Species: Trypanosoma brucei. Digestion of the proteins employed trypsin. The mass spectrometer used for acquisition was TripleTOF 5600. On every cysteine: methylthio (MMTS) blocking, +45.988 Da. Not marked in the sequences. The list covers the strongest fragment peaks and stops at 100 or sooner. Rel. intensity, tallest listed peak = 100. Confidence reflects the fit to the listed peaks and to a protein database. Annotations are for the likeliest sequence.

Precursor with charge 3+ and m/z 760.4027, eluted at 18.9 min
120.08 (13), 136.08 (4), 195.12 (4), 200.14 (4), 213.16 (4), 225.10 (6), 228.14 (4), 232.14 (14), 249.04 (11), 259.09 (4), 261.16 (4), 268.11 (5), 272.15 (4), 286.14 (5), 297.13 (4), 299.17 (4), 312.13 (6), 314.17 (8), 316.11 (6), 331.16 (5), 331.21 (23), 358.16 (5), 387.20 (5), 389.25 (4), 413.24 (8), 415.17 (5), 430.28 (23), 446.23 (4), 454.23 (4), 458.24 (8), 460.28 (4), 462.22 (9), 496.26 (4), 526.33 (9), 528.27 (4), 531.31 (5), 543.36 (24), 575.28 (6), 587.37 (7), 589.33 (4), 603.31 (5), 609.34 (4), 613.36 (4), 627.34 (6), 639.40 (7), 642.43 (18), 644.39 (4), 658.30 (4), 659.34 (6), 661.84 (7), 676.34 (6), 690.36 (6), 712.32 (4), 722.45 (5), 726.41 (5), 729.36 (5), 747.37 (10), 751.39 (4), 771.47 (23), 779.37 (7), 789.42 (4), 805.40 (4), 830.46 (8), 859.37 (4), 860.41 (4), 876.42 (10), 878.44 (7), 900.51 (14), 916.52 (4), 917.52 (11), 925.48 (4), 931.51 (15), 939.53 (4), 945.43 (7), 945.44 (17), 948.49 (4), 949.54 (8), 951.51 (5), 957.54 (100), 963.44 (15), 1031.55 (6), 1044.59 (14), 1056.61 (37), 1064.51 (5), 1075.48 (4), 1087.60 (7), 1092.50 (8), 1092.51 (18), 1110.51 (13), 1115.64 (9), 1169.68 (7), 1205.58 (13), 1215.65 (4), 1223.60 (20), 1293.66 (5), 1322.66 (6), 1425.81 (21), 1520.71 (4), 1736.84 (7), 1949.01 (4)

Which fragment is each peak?
- 232.14: y2 +GR
- 331.21: y3 +V
- 430.28: y4 +V
- 543.36: y5 +L
- 642.43: y6 +V
- 771.47: y7 +E
- 900.51: y8 +E
- 957.54: y9 +G
- 1056.61: y10 +V
- 1169.68: y11 +L
- 228.14: b2 +QV
- 299.17: b3 +A
- 446.23: b4 +F
- 575.28: b5 +E
- 676.34: b6 +T
- 747.37: b7 +A
- 876.42: b8 +E
- 963.44: b9 +S
- 1110.51: b10 +F
- 1223.60: b11 +L
- 1322.66: b12 +V
- 1736.84: b16
- 1949.01: b18 +LV
- 939.53: y9-H2O
- 729.36: b7-H2O
- 859.37: b8-NH3
- 945.43: b9-H2O
- 1092.50: b10-H2O
- 1205.58: b11-H2O
- 200.14: a2
- 213.16: LV internal
- 259.09: EE internal
- 261.16: FL internal
- 286.14: VGE internal
- 316.11: GEE internal
- 358.16: EEV internal
- 120.08: Imm-F

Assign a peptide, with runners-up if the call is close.
QVAFETAESFLVGEEVLVVGR (prob. 99%)

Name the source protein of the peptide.
Uncharacterized protein (Tb08.26N11.420, Q581Y7), residues 517 to 537.

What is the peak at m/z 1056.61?
The m/z 1056.61 peak is y10, meaning the last 10 residues (VGEEVLVVGR), charge 1+.

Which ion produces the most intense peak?
m/z 957.54 = y9; the last 9 residues (GEEVLVVGR), charge 1+.